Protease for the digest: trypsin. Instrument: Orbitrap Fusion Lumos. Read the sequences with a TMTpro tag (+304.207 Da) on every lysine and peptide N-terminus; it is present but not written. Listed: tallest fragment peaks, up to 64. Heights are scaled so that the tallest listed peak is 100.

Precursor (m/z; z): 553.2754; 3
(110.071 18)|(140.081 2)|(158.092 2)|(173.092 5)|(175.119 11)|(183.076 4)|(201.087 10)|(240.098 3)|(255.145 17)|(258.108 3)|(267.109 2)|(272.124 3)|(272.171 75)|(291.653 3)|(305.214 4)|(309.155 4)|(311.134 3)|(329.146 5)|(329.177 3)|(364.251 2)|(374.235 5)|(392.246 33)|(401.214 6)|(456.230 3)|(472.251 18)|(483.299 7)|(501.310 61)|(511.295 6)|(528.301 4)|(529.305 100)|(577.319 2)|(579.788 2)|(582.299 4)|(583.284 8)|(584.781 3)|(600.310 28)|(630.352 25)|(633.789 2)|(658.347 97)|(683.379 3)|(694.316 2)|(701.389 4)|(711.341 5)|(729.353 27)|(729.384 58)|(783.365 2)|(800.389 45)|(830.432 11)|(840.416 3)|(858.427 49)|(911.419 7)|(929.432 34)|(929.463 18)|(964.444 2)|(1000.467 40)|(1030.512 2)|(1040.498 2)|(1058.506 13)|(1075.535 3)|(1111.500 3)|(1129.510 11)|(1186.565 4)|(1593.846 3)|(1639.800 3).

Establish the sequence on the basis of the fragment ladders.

Since the precursor at m/z 553.2754 has charge 3+, its neutral mass is 1656.804 Da.

y ladder from the C-terminus, baseline water + proton = 19.018:
y1 175.119: +156.101 = R
y2 272.171: +97.052 = P
y3 401.214: +129.043 = E
y4 472.251: +71.037 = A
y5 600.310: +128.059 = Q
y6 729.353: +129.043 = E
y7 800.389: +71.036 = A
y8 929.432: +129.043 = E
y9 1000.467: +71.035 = A
y10 1129.510: +129.043 = E
Gap between the last y ion and the whole peptide (MH+): 528.30 = maybe H + S, after taking off the terminal +304.21; order not shown

b series from the N-terminal end, starting value H+ (1.007):
b1 392.246: +391.239 = S with the terminal +304.21
b2 529.305: +137.059 = H
b3 658.347: +129.042 = E
b4 729.384: +71.037 = A
b5 858.427: +129.043 = E
b6 929.463: +71.036 = A
b7 1058.506: +129.043 = E
b8 1186.565: +128.059 = Q

Spectrum assigned to SHEAEAEQAEPR (calc. 1656.803 Da).

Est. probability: 99%
Matched peaks: 529.305 -> b2, 658.347 -> b3, 272.171 -> y2, 501.310 -> a2, 729.384 -> b4, 858.427 -> b5, 800.389 -> y7, 1000.467 -> y9, 929.432 -> y8, 392.246 -> b1, 600.310 -> y5, 729.353 -> y6, 630.352 -> a3, 929.463 -> b6, 110.071 -> Imm-H, 472.251 -> y4, 255.145 -> y2-NH3, 1058.506 -> b7, 1129.510 -> y10, 175.119 -> y1, 830.432 -> a5, 201.087 -> EA internal, 583.284 -> y5-NH3, 911.419 -> y8-H2O, 511.295 -> b2-H2O, 401.214 -> y3, 173.092 -> EA-CO internal, 329.146 -> AEQ internal, 711.341 -> y6-H2O, 1186.565 -> b8, 183.076 -> EA-H2O internal, 701.389 -> a4, 582.299 -> y5-H2O, 305.214 -> cleaved tag, 272.124 -> AEA internal, 840.416 -> b5-H2O, 291.653 -> y5-H2O 2+, 1111.500 -> y10-H2O, 584.781 -> b8-H2O 2+, 311.134 -> AEQ-H2O internal, 258.108 -> EQ internal, 240.098 -> EQ-H2O internal, 456.230 -> b6-H2O 2+, 364.251 -> a1, 1030.512 -> a7, 158.092 -> y1-NH3, 1040.498 -> b7-H2O, 633.789 -> y11 2+, 267.109 -> HE internal, 783.365 -> y7-NH3